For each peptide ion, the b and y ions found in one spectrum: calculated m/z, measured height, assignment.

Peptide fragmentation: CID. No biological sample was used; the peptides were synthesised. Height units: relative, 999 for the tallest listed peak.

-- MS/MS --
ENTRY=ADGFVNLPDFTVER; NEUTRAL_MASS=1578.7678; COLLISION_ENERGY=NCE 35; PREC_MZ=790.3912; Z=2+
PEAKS
(304.162, 20) y(2), (391.161, 30) b(4), (403.230, 10) y(3), (490.230, 50) b(5), (504.278, 40) y(4),
(604.273, 30) b(6), (651.346, 40) y(5), (697.359, 20) y(12)++, (717.357, 250) b(7), (766.373, 10) y(6),
(863.426, 999) y(7), (976.510, 150) y(8), (1076.505, 10) b(10), (1090.553, 380) y(9), (1189.621, 120) y(10)

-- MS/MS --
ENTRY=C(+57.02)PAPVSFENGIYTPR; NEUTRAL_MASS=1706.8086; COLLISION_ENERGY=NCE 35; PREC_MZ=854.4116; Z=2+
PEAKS
(258.091, 10) b(2), (272.172, 60) y(2), (329.128, 370) b(3), (373.219, 140) y(3), (426.181, 20) b(4),
(525.249, 100) b(5), (536.283, 210) y(4), (592.291, 20) y(10)++, (612.281, 40) b(6), (641.825, 20) y(11)++,
(649.367, 50) y(5), (690.351, 180) y(12)++, (706.388, 110) y(6), (725.870, 380) y(13)++, (759.349, 50) b(7),
(774.396, 70) y(14)++, (820.431, 210) y(7), (888.392, 50) b(8), (949.474, 200) y(8), (1002.435, 20) b(9),
(1059.456, 30) b(10), (1096.542, 200) y(9), (1172.541, 60) b(11), (1183.574, 430) y(10), (1282.643, 70) y(11),
(1335.604, 60) b(12), (1379.695, 999) y(12), (1436.651, 70) b(13), (1450.733, 80) y(13)

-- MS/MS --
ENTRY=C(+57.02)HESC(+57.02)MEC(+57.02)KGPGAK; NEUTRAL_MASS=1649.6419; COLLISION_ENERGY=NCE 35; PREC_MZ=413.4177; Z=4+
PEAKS
(147.113, 20) y(1), (186.616, 10) y(4)++, (215.126, 20) y(5)++, (257.589, 70) b(4)++, (275.171, 30) y(3),
(279.174, 20) y(6)++, (282.809, 60) y(8)+++, (298.097, 30) b(2), (326.490, 130) y(9)+++, (337.605, 170) b(5)++,
(359.189, 450) y(7)++, (372.224, 70) y(4), (379.833, 100) y(10)+++, (403.125, 100) b(6)++, (408.142, 80) b(9)+++,
(408.844, 20) y(11)+++, (423.711, 310) y(8)++, (427.139, 40) b(3), (429.246, 100) y(5), (451.858, 10) y(12)+++,
(459.500, 20) b(11)+++, (467.646, 90) b(7)++, (478.507, 10) b(12)+++, (489.231, 999) y(9)++, (497.544, 50) y(13)+++,
(502.186, 40) b(13)+++, (514.171, 60) b(4), (547.662, 10) b(8)++, (557.341, 30) y(6), (569.246, 90) y(10)++,
(612.762, 10) y(11)++, (640.220, 30) b(10)++, (674.202, 150) b(5), (717.371, 20) y(7), (805.243, 30) b(6)

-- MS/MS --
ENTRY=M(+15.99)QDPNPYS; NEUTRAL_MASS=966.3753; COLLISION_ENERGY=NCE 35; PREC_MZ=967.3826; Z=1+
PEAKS
(366.166, 130) y(3), (391.128, 210) b(3), (480.209, 20) y(4), (577.262, 569) y(5), (602.224, 569) b(5),
(692.289, 220) y(6), (699.277, 40) b(6), (862.340, 999) b(7)

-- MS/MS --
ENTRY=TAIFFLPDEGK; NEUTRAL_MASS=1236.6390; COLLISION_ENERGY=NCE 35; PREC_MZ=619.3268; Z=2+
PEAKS
(204.134, 20) y(2), (286.176, 250) b(3), (333.177, 20) y(3), (433.245, 200) b(4), (448.204, 20) y(4),
(476.742, 20) y(8)++, (533.284, 529) y(9)++, (545.257, 809) y(5), (568.803, 10) y(10)++, (580.313, 330) b(5),
(658.341, 669) y(6), (693.397, 410) b(6), (790.450, 20) b(7), (805.409, 959) y(7), (905.477, 20) b(8),
(952.477, 999) y(8), (1034.519, 50) b(9), (1065.562, 240) y(9)

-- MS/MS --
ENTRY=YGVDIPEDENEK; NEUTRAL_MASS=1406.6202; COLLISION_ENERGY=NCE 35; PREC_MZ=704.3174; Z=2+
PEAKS
(221.092, 20) b(2), (320.160, 20) b(3), (390.198, 20) y(3), (435.187, 90) b(4), (519.241, 20) y(4),
(548.271, 250) b(5), (594.275, 10) y(10)++, (634.268, 20) y(5), (860.363, 999) y(7), (973.447, 80) y(8),
(1088.474, 100) y(9)

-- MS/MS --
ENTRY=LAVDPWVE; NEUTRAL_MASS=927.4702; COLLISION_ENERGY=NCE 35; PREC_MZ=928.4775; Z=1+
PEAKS
(284.197, 70) b(3), (399.224, 60) b(4), (433.208, 20) y(3), (496.277, 70) b(5), (530.261, 430) y(4),
(645.288, 120) y(5), (682.356, 350) b(6), (744.356, 20) y(6), (781.424, 999) b(7)

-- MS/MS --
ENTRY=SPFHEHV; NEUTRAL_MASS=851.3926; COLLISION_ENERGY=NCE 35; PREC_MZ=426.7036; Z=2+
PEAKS
(185.092, 160) b(2), (255.145, 140) y(2), (261.127, 60) y(4)++, (332.160, 120) b(3), (334.661, 759) y(5)++,
(368.164, 999) b(6)++, (383.188, 909) y(6)++, (384.188, 170) y(3), (469.219, 120) b(4), (521.247, 490) y(4),
(598.262, 80) b(5), (668.315, 500) y(5), (735.321, 250) b(6), (765.368, 20) y(6)

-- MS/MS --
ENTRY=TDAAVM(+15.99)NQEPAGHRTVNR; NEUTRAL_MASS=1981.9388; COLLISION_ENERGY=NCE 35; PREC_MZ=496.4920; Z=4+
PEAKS
(217.082, 100) b(2), (288.119, 40) b(3), (336.521, 90) y(9)+++, (359.156, 60) b(4), (420.233, 20) y(7)++,
(422.222, 30) y(11)+++, (455.752, 20) y(8)++, (458.225, 100) b(5), (460.236, 70) y(12)+++, (489.278, 70) y(4),
(504.278, 300) y(9)++, (509.248, 130) y(13)+++, (542.271, 320) y(14)+++, (565.950, 230) y(15)+++, (568.800, 180) y(10)++,
(589.629, 999) y(16)+++, (603.616, 20) b(17)+++, (605.260, 40) b(6), (627.971, 90) y(17)+++, (632.829, 20) y(11)++,
(669.791, 10) b(13)++, (689.850, 60) y(12)++, (763.368, 20) y(13)++, (847.361, 20) b(8), (976.404, 10) b(9)